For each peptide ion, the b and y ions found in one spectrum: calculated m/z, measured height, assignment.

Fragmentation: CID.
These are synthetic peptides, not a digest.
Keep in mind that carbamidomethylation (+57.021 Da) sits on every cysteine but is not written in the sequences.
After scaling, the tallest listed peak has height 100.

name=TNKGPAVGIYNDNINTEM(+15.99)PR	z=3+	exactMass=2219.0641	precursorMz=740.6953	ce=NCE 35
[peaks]
272.172 | 28 y2 / 325.152 | 4 y5++ / 334.690 | 3 b7++ / 344.193 | 6 b3 / 363.201 | 3 b8++ / 382.174 | 2 y6++ /
401.214 | 3 b4 / 419.207 | 35 y3 / 419.743 | 9 b9++ / 495.737 | 6 y8++ / 498.267 | 5 b5 / 501.274 | 10 b10++ /
548.250 | 29 y4 / 553.251 | 8 y9++ / 558.296 | 12 b11++ / 569.304 | 21 b6 / 610.272 | 10 y10++ / 615.809 | 13 b12++ /
649.297 | 30 y5 / 668.373 | 41 b7 / 672.831 | 26 b13++ / 691.804 | 48 y11++ / 725.394 | 30 b8 / 729.373 | 100 b14++ /
748.346 | 3 y12++ / 763.340 | 82 y6 / 776.857 | 16 y13++ / 786.394 | 7 b15++ / 826.391 | 5 y14++ / 836.918 | 23 b16++ /
838.478 | 38 b9 / 861.909 | 14 y15++ / 876.424 | 18 y7 / 901.439 | 24 b17++ / 910.436 | 7 y16++ / 938.947 | 13 y17++ /
974.957 | 39 b18++ / 990.467 | 16 y8 / 1001.541 | 17 b10 / 1002.994 | 10 y18++ / 1023.483 | 5 b19++ / 1060.016 | 3 y19++ /
1105.494 | 13 y9 / 1115.584 | 7 b11 / 1219.537 | 11 y10 / 1230.611 | 3 b12 / 1344.654 | 2 b13 / 1382.600 | 5 y11 /
1457.738 | 3 b14
//

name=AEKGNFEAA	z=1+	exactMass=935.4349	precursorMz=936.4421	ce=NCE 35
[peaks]
329.182 | 4 b3 / 386.203 | 3 b4 / 500.246 | 20 b5 / 608.267 | 3 y6 / 647.315 | 100 b6 / 736.362 | 86 y7 /
776.357 | 94 b7 / 847.394 | 94 b8 / 865.405 | 11 y8
//

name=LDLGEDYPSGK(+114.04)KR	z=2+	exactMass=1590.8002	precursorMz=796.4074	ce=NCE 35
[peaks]
303.214 | 1 y2 / 342.202 | 1 b3 / 393.733 | 2 y6++ / 399.224 | 1 b4 / 475.264 | 9 y7++ / 528.266 | 2 b5 /
532.778 | 4 y8++ / 545.352 | 1 y3 / 597.299 | 3 y9++ / 602.373 | 5 y4 / 625.810 | 11 y10++ / 643.293 | 13 b6 /
682.352 | 100 y11++ / 689.405 | 5 y5 / 739.865 | 9 y12++ / 786.458 | 53 y6 / 806.357 | 1 b7 / 949.521 | 44 y7 /
1064.548 | 11 y8 / 1193.591 | 2 y9 / 1250.612 | 3 y10 / 1417.696 | 2 b12
//

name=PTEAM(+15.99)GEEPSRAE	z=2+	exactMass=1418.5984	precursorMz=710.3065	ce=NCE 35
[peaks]
199.108 | 2 b2 / 328.150 | 11 b3 / 375.199 | 6 y3 / 399.187 | 14 b4 / 462.231 | 5 y4 / 511.216 | 5 y9++ /
546.223 | 10 b5 / 559.283 | 100 y5 / 601.261 | 31 b11++ / 603.244 | 4 b6 / 636.780 | 28 b12++ / 661.780 | 18 y12++ /
688.326 | 44 y6 / 732.287 | 17 b7 / 817.369 | 2 y7 / 861.329 | 28 b8 / 874.390 | 24 y8 / 958.382 | 7 b9 /
1021.425 | 15 y9 / 1045.414 | 3 b10 / 1092.463 | 13 y10 / 1221.505 | 4 y11 / 1322.553 | 3 y12
//

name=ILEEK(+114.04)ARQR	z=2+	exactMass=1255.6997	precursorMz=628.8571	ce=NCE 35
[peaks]
227.175 | 17 b2 / 303.178 | 25 y2 / 356.218 | 5 b3 / 386.730 | 90 y5++ / 451.252 | 100 y6++ / 459.279 | 6 y3 /
477.772 | 2 b7++ / 485.261 | 11 b4 / 515.773 | 36 y7++ / 530.316 | 12 y4 / 541.801 | 11 b8++ / 572.315 | 34 y8++ /
727.398 | 11 b5 / 772.454 | 10 y5 / 798.436 | 6 b6 / 901.496 | 3 y6 / 954.537 | 27 b7 / 1030.539 | 5 y7 /
1082.595 | 35 b8
//

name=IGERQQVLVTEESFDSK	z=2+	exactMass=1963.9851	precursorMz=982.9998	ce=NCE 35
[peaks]
349.172 | 6 y3 / 456.257 | 7 b4 / 462.767 | 2 b8++ / 496.240 | 6 y4 / 512.301 | 3 b9++ / 521.240 | 2 y9++ /
562.825 | 4 b10++ / 577.782 | 1 y10++ / 583.272 | 23 y5 / 584.315 | 15 b5 / 691.346 | 4 y12++ / 691.867 | 2 b12++ /
712.374 | 31 b6 / 735.383 | 3 b13++ / 808.918 | 4 b14++ / 811.442 | 45 b7 / 833.426 | 17 y14++ / 841.357 | 15 y7 /
866.431 | 13 b15++ / 897.947 | 6 y15++ / 909.947 | 5 b16++ / 924.526 | 54 b8 / 926.458 | 7 y16++ / 942.405 | 74 y8 /
1023.595 | 100 b9 / 1041.474 | 33 y9 / 1124.642 | 20 b10 / 1154.558 | 26 y10 / 1253.626 | 44 y11 / 1381.685 | 2 y12 /
1382.727 | 40 b12 / 1469.759 | 11 b13 / 1509.743 | 4 y13 / 1616.828 | 10 b14 / 1731.855 | 58 b15 / 1818.887 | 3 b16
//

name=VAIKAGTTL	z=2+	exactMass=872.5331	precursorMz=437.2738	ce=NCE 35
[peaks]
132.102 | 3 y1 / 171.113 | 32 b2 / 233.150 | 7 y2 / 242.168 | 1 b5++ / 284.197 | 7 b3 / 334.197 | 1 y3 /
352.221 | 14 y7++ / 371.727 | 8 b8++ / 387.740 | 2 y8++ / 391.219 | 1 y4 / 412.292 | 3 b4 / 462.256 | 6 y5 /
483.329 | 3 b5 / 540.350 | 2 b6 / 590.351 | 27 y6 / 641.398 | 6 b7 / 703.435 | 100 y7 / 742.446 | 12 b8 /
774.472 | 11 y8
//

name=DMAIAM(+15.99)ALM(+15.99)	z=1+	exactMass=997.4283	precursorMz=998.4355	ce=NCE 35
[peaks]
318.112 | 2 b3 / 350.174 | 2 y3 / 431.196 | 1 b4 / 497.210 | 16 y4 / 502.233 | 3 b5 / 568.247 | 30 y5 /
649.268 | 22 b6 / 681.331 | 11 y6 / 720.305 | 60 b7 / 752.368 | 15 y7 / 833.390 | 100 b8
//

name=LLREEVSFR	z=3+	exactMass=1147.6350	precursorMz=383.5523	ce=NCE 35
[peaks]
175.119 | 3 y1 / 205.113 | 9 y3++ / 227.175 | 9 b2 / 254.648 | 8 y4++ / 256.663 | 2 b4++ / 321.184 | 17 b5++ /
322.187 | 16 y2 / 370.719 | 37 b6++ / 409.219 | 100 y3 / 414.235 | 5 b7++ / 461.741 | 83 y7++ / 508.288 | 17 y4 /
512.319 | 2 b4 / 518.283 | 94 y8++ / 637.330 | 1 y5 / 641.362 | 19 b5 / 740.430 | 4 b6
//

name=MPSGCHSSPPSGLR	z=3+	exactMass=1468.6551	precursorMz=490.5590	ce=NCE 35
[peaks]
229.101 | 2 b2 / 313.685 | 31 y6++ / 335.625 | 2 b6++ / 345.224 | 3 y3 / 357.201 | 2 y7++ / 379.141 | 6 b7++ /
400.717 | 1 y8++ / 422.657 | 12 b8++ / 432.257 | 2 y4 / 469.246 | 3 y9++ / 471.184 | 3 b9++ / 529.309 | 10 y5 /
577.772 | 3 y11++ / 621.288 | 24 y12++ / 626.362 | 18 y6 / 670.244 | 100 b6 / 713.394 | 6 y7 / 757.276 | 1 b7 /
800.426 | 3 y8 / 844.308 | 7 b8
//